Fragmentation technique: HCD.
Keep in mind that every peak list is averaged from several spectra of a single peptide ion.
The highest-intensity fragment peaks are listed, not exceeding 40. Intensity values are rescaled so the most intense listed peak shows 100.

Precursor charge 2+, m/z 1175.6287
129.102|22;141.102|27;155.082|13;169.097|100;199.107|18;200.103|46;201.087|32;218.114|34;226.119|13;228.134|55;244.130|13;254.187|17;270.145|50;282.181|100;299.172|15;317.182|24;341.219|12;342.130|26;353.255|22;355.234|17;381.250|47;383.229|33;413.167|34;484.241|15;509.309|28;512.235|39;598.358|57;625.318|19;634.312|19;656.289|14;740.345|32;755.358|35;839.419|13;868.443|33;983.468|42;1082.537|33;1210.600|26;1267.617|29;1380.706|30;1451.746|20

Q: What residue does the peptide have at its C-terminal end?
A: Alanine (A).

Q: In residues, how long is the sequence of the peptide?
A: Peptide length = 23 residues.

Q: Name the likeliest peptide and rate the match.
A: DKPEDAVLDVQGIATVTPAIVQA, 0.99

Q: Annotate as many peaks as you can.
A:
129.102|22 [?];141.102|27 [?];155.082|13 [?];169.097|100 [?];199.107|18 [?];200.103|46 [y2-H2O];201.087|32 [y2-NH3];218.114|34 [y2];226.119|13 [b2-H2O];228.134|55 [?];244.130|13 [b2];254.187|17 [?];270.145|50 [int TPA];282.181|100 [int PAI];299.172|15 [y3-H2O];317.182|24 [y3];341.219|12 [int IVQ];342.130|26 [int PED];353.255|22 [?];355.234|17 [?];381.250|47 [int PAIV];383.229|33 [int TPAI];413.167|34 [int PEDA];484.241|15 [?];509.309|28 [int PAIVQ];512.235|39 [int PEDAV];598.358|57 [y6];625.318|19 [int PEDAVL];634.312|19 [b12++];656.289|14 [b6];740.345|32 [?];755.358|35 [b7];839.419|13 [?];868.443|33 [b8];983.468|42 [b9];1082.537|33 [b10];1210.600|26 [b11];1267.617|29 [b12];1380.706|30 [b13];1451.746|20 [b14]

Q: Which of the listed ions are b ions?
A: b2, b6, b7, b8, b9, b10, b11, b12, b13 and b14.

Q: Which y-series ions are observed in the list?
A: y2, y3 and y6.